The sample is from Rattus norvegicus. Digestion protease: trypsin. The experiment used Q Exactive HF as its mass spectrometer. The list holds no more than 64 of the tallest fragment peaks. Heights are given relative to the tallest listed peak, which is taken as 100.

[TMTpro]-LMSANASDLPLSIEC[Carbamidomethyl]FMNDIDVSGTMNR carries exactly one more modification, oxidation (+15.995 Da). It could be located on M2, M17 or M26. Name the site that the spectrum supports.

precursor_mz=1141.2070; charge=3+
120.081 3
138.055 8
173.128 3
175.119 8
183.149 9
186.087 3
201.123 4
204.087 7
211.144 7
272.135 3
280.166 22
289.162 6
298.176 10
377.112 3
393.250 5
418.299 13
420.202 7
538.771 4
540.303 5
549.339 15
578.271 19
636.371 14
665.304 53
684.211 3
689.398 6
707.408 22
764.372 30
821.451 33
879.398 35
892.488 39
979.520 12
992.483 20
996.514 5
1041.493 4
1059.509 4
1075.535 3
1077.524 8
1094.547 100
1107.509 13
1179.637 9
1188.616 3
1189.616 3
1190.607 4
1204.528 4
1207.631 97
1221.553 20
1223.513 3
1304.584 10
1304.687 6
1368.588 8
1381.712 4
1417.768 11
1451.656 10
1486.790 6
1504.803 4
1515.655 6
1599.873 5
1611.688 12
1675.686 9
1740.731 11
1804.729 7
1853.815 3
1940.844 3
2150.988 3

A modification at M17 accounts for y6+ at 665.304, y7+ at 764.372 and y8+ at 879.398, whereas one at M26 does not. b6+ at 892.488, b8+ at 1094.547 and b9+ at 1207.631 will fit M17 but will not fit M2. The site is M17, and the peptide is written [TMTpro]-LMSANASDLPLSIEC[Carbamidomethyl]FM[Oxidation]NDIDVSGTMNR.

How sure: 99%
Fragment annotation:
- imm F, 120.081
- int(LS-CO), 173.128
- y1+, 175.119
- int(LP-CO), 183.149
- int(AN), 186.087
- int(LS), 201.123
- int(LP), 211.144
- y2-NH3+, 272.135
- int(PLS-H2O), 280.166
- y2+, 289.162
- int(PLS), 298.176
- int(M[Oxidation]ND), 377.112
- b1+, 418.299
- y3+, 420.202
- int(PLSIE), 540.303
- b2+, 549.339
- y5+, 578.271
- b3+, 636.371
- y6+, 665.304
- b4-H2O+, 689.398
- b4+, 707.408
- y7+, 764.372
- b5+, 821.451
- y8+, 879.398
- b6+, 892.488
- b7+, 979.520
- y9+, 992.483
- b8-NH3+, 1077.524
- b8+, 1094.547
- y10+, 1107.509
- a9+, 1179.637
- b9-H2O+, 1189.616
- b9-NH3+, 1190.607
- y11-NH3+, 1204.528
- b9+, 1207.631
- y11+, 1221.553
- y12-CH4SO+, 1304.584
- b10+, 1304.687
- y12+, 1368.588
- b11+, 1417.768
- y13-CH4SO+, 1451.656
- b12-H2O+, 1486.790
- b12+, 1504.803
- y13+, 1515.655
- b13-H2O+, 1599.873
- y14-CH4SO+, 1611.688
- y14+, 1675.686
- y15-CH4SO+, 1740.731
- y15+, 1804.729
- y16-CH4SO+, 1853.815
- y17-CH4SO+, 1940.844
- y19-CH4SO+, 2150.988